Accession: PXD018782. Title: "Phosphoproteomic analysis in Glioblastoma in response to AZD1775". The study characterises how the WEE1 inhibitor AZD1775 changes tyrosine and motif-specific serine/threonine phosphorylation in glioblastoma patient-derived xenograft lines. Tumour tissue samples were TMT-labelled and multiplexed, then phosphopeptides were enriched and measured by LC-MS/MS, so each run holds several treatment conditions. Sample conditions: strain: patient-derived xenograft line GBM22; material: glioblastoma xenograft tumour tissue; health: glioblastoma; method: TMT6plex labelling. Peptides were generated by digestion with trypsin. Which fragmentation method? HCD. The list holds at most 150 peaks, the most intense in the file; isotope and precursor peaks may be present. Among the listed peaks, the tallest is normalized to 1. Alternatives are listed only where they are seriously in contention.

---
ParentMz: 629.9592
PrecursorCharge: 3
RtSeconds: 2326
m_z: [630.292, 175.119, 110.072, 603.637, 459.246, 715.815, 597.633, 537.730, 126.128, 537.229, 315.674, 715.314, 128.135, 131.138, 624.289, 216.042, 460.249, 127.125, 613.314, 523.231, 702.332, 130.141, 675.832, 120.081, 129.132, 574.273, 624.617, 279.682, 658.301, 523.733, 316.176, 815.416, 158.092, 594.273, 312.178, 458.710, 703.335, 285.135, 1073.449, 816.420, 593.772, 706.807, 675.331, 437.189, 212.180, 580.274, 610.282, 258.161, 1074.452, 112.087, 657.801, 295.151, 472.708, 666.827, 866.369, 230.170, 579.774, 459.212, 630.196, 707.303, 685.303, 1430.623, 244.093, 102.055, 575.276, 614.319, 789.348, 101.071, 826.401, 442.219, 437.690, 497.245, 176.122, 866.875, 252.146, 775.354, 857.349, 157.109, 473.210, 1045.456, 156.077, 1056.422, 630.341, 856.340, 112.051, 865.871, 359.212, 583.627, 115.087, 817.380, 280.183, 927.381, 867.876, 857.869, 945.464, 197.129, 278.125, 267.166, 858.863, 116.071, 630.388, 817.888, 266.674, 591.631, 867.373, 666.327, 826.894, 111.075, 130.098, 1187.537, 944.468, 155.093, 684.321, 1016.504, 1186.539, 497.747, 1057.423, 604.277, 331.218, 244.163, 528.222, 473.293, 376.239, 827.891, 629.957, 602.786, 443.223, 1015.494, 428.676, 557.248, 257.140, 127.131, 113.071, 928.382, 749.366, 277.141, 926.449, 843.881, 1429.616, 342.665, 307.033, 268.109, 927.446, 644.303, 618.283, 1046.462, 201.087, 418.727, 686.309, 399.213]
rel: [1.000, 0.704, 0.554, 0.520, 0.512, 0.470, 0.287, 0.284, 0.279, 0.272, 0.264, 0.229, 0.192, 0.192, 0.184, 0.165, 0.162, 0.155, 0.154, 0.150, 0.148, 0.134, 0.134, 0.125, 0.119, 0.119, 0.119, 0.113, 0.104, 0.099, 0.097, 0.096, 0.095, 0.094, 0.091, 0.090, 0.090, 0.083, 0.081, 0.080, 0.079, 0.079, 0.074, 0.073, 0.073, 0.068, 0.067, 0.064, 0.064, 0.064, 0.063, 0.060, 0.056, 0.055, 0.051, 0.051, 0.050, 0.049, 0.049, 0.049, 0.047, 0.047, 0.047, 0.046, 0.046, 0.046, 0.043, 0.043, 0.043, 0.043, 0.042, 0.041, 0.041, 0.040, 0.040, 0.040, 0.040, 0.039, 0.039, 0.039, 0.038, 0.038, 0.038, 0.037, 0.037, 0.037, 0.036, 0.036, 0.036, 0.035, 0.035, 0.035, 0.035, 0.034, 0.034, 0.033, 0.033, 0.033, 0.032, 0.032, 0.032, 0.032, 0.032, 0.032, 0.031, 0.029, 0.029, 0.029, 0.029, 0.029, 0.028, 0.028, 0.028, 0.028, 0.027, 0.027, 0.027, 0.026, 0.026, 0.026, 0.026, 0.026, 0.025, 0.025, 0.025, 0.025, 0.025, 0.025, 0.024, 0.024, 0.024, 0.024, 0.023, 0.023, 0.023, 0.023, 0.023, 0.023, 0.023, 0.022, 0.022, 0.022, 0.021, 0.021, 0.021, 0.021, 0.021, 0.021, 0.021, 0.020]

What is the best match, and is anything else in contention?
[TMT6plex]-ERDY[Phospho]AEIQDFHR
Conf.: 0.99

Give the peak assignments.
101.07 -> Imm-Q; 102.06 -> Imm-E; 110.07 -> Imm-H; 111.08 -> Imm-H M+1; 112.09 -> Imm-R-NH3; 120.08 -> Imm-F; 126.13 -> reporter; 127.13 -> reporter; 127.13 -> reporter; 128.14 -> reporter; 129.13 -> reporter; 130.14 -> reporter; 131.14 -> reporter; 157.11 -> y1-H2O; 158.09 -> y1-NH3; 175.12 -> y1; 176.12 -> y1 M+1; 201.09 -> AE internal; 216.04 -> Imm-Y(ph); 230.17 -> cleaved tag; 244.09 -> QD internal; 257.14 -> FH-CO internal; 258.16 -> b2^2; 285.14 -> FH internal; 295.15 -> y2-NH3; 312.18 -> y2; 315.67 -> b3^2; 316.18 -> b3^2 M+1; 331.22 -> a1; 342.67 -> y5-H2O^2; 359.21 -> b1; 428.68 -> b4-NH3^2; 437.19 -> b4^2; 437.69 -> b4^2 M+1; 442.22 -> y3-NH3; 443.22 -> y3-NH3 M+1; 459.25 -> y3; 460.25 -> y3 M+1; 472.71 -> b5^2; 473.21 -> b5^2 M+1; 528.22 -> b6-H2O^2; 537.23 -> b6^2; 537.73 -> b6^2 M+1; 557.25 -> y4-NH3; 574.27 -> y4; 575.28 -> y4 M+1; 593.77 -> b7^2; 594.27 -> b7^2 M+1; 613.31 -> b3-NH3; 614.32 -> b3-NH3 M+1; 624.29 -> precursor-NH3^3; 624.62 -> precursor-NH3^3 M+1; 629.96 -> precursor^3; 657.80 -> b8^2; 684.32 -> y5-H2O; 685.30 -> y5-NH3; 686.31 -> y5-NH3 M+1; 702.33 -> y5; 703.34 -> y5 M+1; 706.81 -> b9-NH3^2; 707.30 -> b9-NH3^2 M+1; 715.31 -> b9^2; 815.42 -> y6; 816.42 -> y6 M+1; 856.34 -> b4-NH3; 857.35 -> b4-NH3 M+1; 926.45 -> y7-H2O; 927.38 -> b5-NH3; 927.45 -> y7-H2O M+1; 928.38 -> b5-NH3 M+1; 1015.49 -> y8; 1016.50 -> y8 M+1; 1045.46 -> a6; 1046.46 -> a6 M+1; 1056.42 -> b6-NH3; 1057.42 -> b6-NH3 M+1; 1073.45 -> b6; 1074.45 -> b6 M+1; 1186.54 -> b7; 1187.54 -> b7 M+1; 1429.62 -> b9

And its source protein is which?
Partitioning defective 3 homolog (PARD3, Q8TEW0), residues 1077 to 1088.

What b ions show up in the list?
b1, b2, b3, b4, b5, b6, b7, b8 and b9.

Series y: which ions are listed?
y1, y2, y3, y4, y5, y6 and y8.

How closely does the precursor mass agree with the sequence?
The expected m/z is 629.9578, making the error +2.2 ppm.